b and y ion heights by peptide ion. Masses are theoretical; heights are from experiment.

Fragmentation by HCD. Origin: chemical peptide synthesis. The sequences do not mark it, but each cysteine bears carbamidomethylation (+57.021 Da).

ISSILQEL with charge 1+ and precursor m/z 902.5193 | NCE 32
132.102:27 [y1]
201.123:35 [b2]
261.145:10 [y2]
288.155:75 [b3]
389.203:21 [y3]
401.239:100 [b4]
502.287:13 [y4]
514.324:21 [b5]
642.382:10 [b6]
771.425:13 [b7]

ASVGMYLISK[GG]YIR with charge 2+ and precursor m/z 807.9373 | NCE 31
159.076:6 [b2]
175.119:17 [y1]
258.145:2 [b3]
288.203:9 [y2]
315.166:22 [b4]
446.207:8 [b5]
447.264:1 [y6++]
451.266:16 [y3]
503.806:2 [y7++]
585.338:6 [y8++]
609.270:6 [b6]
650.858:3 [y9++]
679.368:6 [y10++]
693.404:18 [y4]
722.354:7 [b7]
728.903:7 [y11++]
772.419:2 [y12++]
780.436:98 [y5]
835.438:2 [b8]
893.520:100 [y6]
1006.604:87 [y7]
1164.608:1 [b10]
1169.668:85 [y8]
1300.708:17 [y9]
1357.730:40 [y10]
1456.798:2 [y11]

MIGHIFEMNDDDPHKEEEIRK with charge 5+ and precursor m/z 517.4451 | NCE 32
147.113:4 [y1]
208.653:2 [y3++]
245.132:6 [b2]
273.174:2 [y4++]
302.153:1 [b3]
303.214:3 [y2]
337.695:2 [y5++]
356.865:6 [y8+++]
389.216:81 [y9+++]
402.217:3 [y6++]
414.707:2 [b7++]
416.298:13 [y3]
427.558:4 [y10+++]
439.212:11 [b4]
465.900:5 [y11+++]
466.264:10 [y7++]
504.243:3 [y12+++]
534.793:39 [y8++]
537.249:1 [b9++]
542.257:3 [y13+++]
545.341:7 [y4]
552.296:7 [b5]
583.320:100 [y9++]
640.833:10 [y10++]
674.383:8 [y5]
698.347:23 [y11++]
699.365:10 [b6]
715.669:1 [y17+++]
755.860:28 [y12++]
761.355:3 [y18+++]
803.426:20 [y6]
812.882:36 [y13++]
828.407:15 [b7]
878.402:11 [y14++]
931.521:16 [y7]
942.923:4 [y15++]
959.448:3 [b8]
1165.632:4 [y9]

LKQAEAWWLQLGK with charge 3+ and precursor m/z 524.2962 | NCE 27
147.113:4 [y1]
204.134:15 [y2]
242.186:8 [b2]
279.684:8 [y5++]
285.666:2 [b5++]
317.218:24 [y3]
321.184:3 [b6++]
370.245:3 [b3]
372.724:20 [y6++]
414.224:11 [b7++]
441.282:4 [b4]
445.277:33 [y4]
465.763:11 [y7++]
507.264:7 [b8++]
558.361:100 [y5]
563.806:2 [b9++]
570.325:11 [b5]
627.835:1 [b10++]
641.362:36 [b6]
729.399:4 [y12++]
744.440:89 [y6]
827.441:35 [b7]
930.520:9 [y7]
1001.557:2 [y8]
1013.520:9 [b8]
1126.604:1 [b9]

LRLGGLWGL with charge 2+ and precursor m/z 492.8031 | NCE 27
132.102:28 [y1]
189.123:72 [y2]
270.192:5 [b2]
375.203:17 [y3]
383.277:1 [b3]
398.745:7 [b7++]
427.256:17 [b8++]
440.298:2 [b4]
497.319:6 [b5]
610.404:80 [b6]
715.414:1 [y7]
796.483:100 [b7]
853.504:52 [b8]
871.515:3 [y8]